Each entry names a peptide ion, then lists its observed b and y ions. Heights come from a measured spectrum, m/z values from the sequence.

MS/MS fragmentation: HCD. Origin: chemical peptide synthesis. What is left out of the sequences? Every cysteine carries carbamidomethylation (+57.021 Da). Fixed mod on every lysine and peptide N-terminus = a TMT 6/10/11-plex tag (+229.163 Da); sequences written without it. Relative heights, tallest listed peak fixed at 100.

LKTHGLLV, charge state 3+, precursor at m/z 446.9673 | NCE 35
118.086|3.0 y1
231.170|7.0 y2
343.254|1.0 b1
350.760|3.0 b2++
401.276|22.0 y4
469.813|20.0 b4++
498.324|100.0 b5++
498.824|48.0 y7++
554.866|28.0 b6++
611.408|2.0 b7++

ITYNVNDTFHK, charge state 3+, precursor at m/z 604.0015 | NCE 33
257.171|75.0 y2++
330.705|24.0 y3++
343.254|36.0 b1
376.276|98.0 y1
381.229|23.0 y4++
438.742|10.0 y5++
444.302|22.0 b2
495.764|13.0 y6++
513.335|100.0 y2
545.298|5.0 y7++
602.320|3.0 y8++
607.365|29.0 b3
660.403|39.0 y3
683.851|3.0 y9++
721.408|76.0 b4
734.375|4.0 y10++
761.451|13.0 y4
820.477|33.0 b5
876.478|13.0 y5
934.520|8.0 b6
990.521|12.0 y6
1049.547|18.0 b7
1089.589|3.0 y7
1150.594|10.0 b8
1297.663|8.0 b9

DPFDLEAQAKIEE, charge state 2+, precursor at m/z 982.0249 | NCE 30
345.197|100.0 b1
704.345|55.6 b4
787.435|33.3 b10++
818.482|11.1 y5
843.977|22.2 b11++
908.498|22.2 b12++
946.472|22.2 b6
1017.578|22.2 y7
1259.704|22.2 y9
1618.853|22.2 y12

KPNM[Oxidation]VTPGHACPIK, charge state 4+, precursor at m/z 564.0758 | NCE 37
293.710|22.0 y3++
294.218|12.0 b1++
373.725|11.0 y4++
376.276|40.0 y1
473.283|5.0 b4++
479.608|36.0 b9+++
489.360|11.0 y2
503.287|18.0 b10+++
522.817|6.0 b5++
554.810|9.0 y8++
556.630|6.0 b11+++
573.341|20.0 b6++
586.413|100.0 y3
587.428|33.0 b1
650.378|54.0 b8++
718.908|11.0 b9++
746.443|22.0 y4
754.426|3.0 b10++
817.480|10.0 y5
834.442|4.0 b11++

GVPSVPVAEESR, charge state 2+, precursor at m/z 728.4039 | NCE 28
175.119|8.0 y1
262.151|31.0 y2
287.192|17.0 b1
386.260|100.0 b2
391.194|11.0 y3
570.345|7.0 b4
669.413|27.0 b5
787.394|16.0 y7
865.534|5.0 b7
936.572|4.0 b8
973.495|3.0 y9
1065.614|5.0 b9
1070.548|68.0 y10
1169.616|3.0 y11
1194.657|13.0 b10
1281.689|4.0 b11

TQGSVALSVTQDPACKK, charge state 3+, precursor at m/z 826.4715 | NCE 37
331.218|4.0 b1
376.276|7.0 y1
447.286|3.0 y3++
459.276|4.0 b2
482.804|2.0 y4++
516.298|3.0 b3
531.331|100.0 y5++
588.844|3.0 y6++
603.330|8.0 b4
652.873|2.0 y7++
702.398|12.0 b5
703.397|8.0 y8++
733.534|2.0 y2
752.932|1.0 y9++
773.435|17.0 b6
796.448|2.0 y10++
852.990|1.0 y11++
886.520|10.0 b7
888.508|2.0 y12++
893.564|3.0 y3
964.601|2.0 y4
973.552|7.0 b8
1061.654|14.0 y5
1072.620|3.0 b9
1173.668|1.0 b10
1176.681|3.0 y6
1405.787|1.0 y8
1416.753|7.0 b12

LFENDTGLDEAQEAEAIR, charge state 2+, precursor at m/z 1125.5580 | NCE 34
175.119|41.0 y1
288.203|5.0 y2
343.254|82.0 b1
359.240|35.0 y3
488.283|6.0 y4
490.323|46.0 b2
559.320|37.0 y5
619.365|46.0 b3
688.362|12.0 y6
733.408|18.0 b4
816.421|10.0 y7
848.435|100.0 b5
887.458|33.0 y8
949.483|19.0 b6
1006.504|16.0 b7
1016.501|83.0 y9
1119.588|19.0 b8
1131.528|17.0 y10
1234.615|55.0 b9
1244.612|6.0 y11
1301.633|25.0 y12
1363.658|18.0 b10
1402.681|71.0 y13
1434.695|13.0 b11
1517.708|10.0 y14
1562.754|6.0 b12
1631.751|15.0 y15
1691.796|5.0 b13
1760.793|6.0 y16
1907.862|10.0 y17
1962.913|3.0 b16

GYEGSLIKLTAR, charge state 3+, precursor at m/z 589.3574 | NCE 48
175.119|100.0 y1
246.156|17.0 y2
287.192|45.0 b1
347.204|14.0 y3
409.276|3.0 y5++
450.255|45.0 b2
460.288|15.0 y4
579.298|47.0 b3
636.319|63.0 b4
653.892|7.0 b8++
723.351|99.0 b5
817.546|5.0 y5
836.435|42.0 b6
930.630|3.0 y6
949.519|14.0 b7
1187.767|5.0 y9
1316.810|4.0 y10